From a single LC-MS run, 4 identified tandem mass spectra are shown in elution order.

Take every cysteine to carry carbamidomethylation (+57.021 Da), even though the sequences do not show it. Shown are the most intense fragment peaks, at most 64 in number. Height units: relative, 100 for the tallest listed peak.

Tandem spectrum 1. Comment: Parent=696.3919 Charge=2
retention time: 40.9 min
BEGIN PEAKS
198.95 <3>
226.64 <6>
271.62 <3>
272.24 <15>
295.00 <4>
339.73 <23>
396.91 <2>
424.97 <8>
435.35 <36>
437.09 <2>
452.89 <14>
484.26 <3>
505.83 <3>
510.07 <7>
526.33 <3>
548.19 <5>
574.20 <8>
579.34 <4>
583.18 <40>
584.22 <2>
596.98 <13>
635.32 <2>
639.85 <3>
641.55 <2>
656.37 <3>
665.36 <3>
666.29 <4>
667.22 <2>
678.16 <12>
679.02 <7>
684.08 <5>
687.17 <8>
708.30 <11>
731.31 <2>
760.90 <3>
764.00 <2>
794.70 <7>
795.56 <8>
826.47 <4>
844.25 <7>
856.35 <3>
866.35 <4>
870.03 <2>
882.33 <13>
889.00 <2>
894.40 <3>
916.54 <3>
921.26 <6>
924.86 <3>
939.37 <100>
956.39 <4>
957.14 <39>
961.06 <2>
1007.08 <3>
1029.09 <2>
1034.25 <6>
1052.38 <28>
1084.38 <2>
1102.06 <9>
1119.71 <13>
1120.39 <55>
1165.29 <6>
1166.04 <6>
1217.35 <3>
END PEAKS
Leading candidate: LLLLGSSCIYPR - 99%
Modifications: only the fixed ones
Chemical formula: C63H106N16O17S
Calculated monoisotopic mass: 1390.7643 Da
Error: +3.6 ppm
Identified fragments:
* 198.95 = a2
* 272.24 = y2
* 435.35 = y3 or b4-H2O
* 510.07 = b5
* 548.19 = y4
* 574.20 = y10-H2O++
* 579.34 = b6-H2O
* 583.18 = y10++
* 639.85 = y11++
* 656.37 = a7
* 666.29 = b7-H2O
* 667.22 = b7-H2O 13C
* 708.30 = y5
* 795.56 = y6
* 826.47 = b8-H2O
* 844.25 = b8
* 882.33 = y7
* 921.26 = y8-H2O
* 939.37 = y8
* 1052.38 = y9
* 1120.39 = b10

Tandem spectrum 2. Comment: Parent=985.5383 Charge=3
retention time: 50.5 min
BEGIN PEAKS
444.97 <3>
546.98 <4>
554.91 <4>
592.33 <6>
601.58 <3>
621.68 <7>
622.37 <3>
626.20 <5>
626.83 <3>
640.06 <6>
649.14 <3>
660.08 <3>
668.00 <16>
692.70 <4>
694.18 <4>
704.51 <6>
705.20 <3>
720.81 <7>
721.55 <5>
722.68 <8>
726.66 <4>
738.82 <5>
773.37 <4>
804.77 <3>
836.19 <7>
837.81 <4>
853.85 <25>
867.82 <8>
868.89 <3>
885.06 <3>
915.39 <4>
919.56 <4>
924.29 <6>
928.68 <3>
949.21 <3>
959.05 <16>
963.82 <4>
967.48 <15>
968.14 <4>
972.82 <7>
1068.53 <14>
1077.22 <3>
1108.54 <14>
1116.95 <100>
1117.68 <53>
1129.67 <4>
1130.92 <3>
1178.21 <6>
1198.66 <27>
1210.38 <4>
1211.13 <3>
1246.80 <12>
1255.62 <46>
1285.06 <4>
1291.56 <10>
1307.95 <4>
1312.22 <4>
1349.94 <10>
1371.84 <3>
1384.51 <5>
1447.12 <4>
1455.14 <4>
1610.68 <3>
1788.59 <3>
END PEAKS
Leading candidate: ALFLNYPSNPTGATYTKAELTALADAIK - 90%
Modifications: none
Chemical formula: C135H212N32O42
Calculated monoisotopic mass: 2953.5437 Da
Error: +16.7 ppm
Identified fragments:
* 622.37 = y12++
* 919.56 = y18++
* 959.05 = y19-H2O++
* 968.14 = y19++
* 1077.22 = b20++
* 1108.54 = y22-NH3++ or y22-H2O++
* 1116.95 = y22++
* 1198.66 = y23++
* 1255.62 = y24++ or b24++
* 1312.22 = y25++
* 1610.68 = b15

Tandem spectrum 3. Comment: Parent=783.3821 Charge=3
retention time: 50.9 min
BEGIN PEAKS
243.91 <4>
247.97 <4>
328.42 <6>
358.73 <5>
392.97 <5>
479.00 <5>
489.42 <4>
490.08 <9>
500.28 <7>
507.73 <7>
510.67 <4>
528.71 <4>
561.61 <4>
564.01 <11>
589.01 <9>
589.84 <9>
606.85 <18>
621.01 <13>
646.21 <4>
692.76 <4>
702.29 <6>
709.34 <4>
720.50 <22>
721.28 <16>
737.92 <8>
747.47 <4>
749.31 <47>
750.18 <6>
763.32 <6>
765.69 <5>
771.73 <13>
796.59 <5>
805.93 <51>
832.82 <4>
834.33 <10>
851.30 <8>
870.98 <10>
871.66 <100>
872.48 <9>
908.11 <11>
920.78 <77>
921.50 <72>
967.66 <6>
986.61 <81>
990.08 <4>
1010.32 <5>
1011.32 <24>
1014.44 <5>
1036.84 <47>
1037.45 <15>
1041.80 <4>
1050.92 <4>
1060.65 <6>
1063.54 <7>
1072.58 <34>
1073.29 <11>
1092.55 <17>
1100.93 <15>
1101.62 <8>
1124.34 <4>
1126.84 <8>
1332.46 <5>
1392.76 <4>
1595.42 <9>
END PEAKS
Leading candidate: FGATMVMIGSLLAGHDESPGETK - 99%
Modifications: none
Chemical formula: C101H162N26O34S2
Calculated monoisotopic mass: 2347.1188 Da
Error: +2.4 ppm
Identified fragments:
* 490.08 = b5-H2O
* 528.71 = y10++
* 564.01 = y11++
* 621.01 = y12++
* 720.50 = b7-H2O or y14++
* 747.47 = y7
* 749.31 = y15++
* 805.93 = y16++
* 851.30 = b8
* 871.66 = y17++
* 920.78 = y18++
* 986.61 = y19++ or b20++
* 1036.84 = y20++
* 1050.92 = b21++
* 1063.54 = y21-H2O++
* 1072.58 = y21++
* 1100.93 = y22++

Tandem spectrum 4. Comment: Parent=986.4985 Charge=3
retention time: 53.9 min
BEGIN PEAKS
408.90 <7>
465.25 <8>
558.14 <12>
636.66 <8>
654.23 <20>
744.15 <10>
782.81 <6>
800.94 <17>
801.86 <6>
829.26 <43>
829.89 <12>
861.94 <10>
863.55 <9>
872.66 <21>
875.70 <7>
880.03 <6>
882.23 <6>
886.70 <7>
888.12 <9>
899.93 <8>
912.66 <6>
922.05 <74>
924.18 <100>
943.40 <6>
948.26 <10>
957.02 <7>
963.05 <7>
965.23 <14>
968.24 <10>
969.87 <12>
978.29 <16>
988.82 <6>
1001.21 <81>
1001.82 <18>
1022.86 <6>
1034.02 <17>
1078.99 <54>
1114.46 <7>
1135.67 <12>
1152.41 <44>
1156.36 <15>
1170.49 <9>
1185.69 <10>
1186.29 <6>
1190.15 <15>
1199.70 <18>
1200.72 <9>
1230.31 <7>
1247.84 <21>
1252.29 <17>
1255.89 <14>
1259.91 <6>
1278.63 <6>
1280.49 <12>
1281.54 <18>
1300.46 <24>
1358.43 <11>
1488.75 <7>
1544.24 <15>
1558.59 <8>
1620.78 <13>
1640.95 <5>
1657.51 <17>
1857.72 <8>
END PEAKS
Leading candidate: VAAPDTVFPFGQAENIWLPNATDIENK - 90%
Modifications: none
Chemical formula: C135H201N33O42
Calculated monoisotopic mass: 2956.4607 Da
Error: +4.4 ppm
Identified fragments:
* 654.23 = b7
* 829.89 = b16++
* 922.05 = b17++
* 948.26 = y17-NH3++ or y17-H2O++
* 957.02 = y17++
* 969.87 = b18-H2O++
* 1001.21 = y9
* 1078.99 = y19++
* 1114.46 = y10
* 1152.41 = y20++
* 1170.49 = b22++
* 1230.31 = b12
* 1252.29 = y22++
* 1300.46 = y11
* 1358.43 = y24++
* 1657.51 = b16

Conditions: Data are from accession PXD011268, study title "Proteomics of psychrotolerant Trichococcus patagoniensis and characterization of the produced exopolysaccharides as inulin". Sample origin: Trichococcus patagoniensis. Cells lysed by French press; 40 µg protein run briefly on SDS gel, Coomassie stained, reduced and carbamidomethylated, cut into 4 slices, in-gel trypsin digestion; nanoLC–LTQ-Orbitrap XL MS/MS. Conditions of this sample: strain: DSM 18806T; material: cells; treatment: growth at 30 °C; extract: French press lysate, in-gel tryptic digest; fraction: gel slice c. Proteins were cut into peptides with trypsin. Peptide fragmentation: CID. The fragment scans are low resolution (about ±0.5 m/z).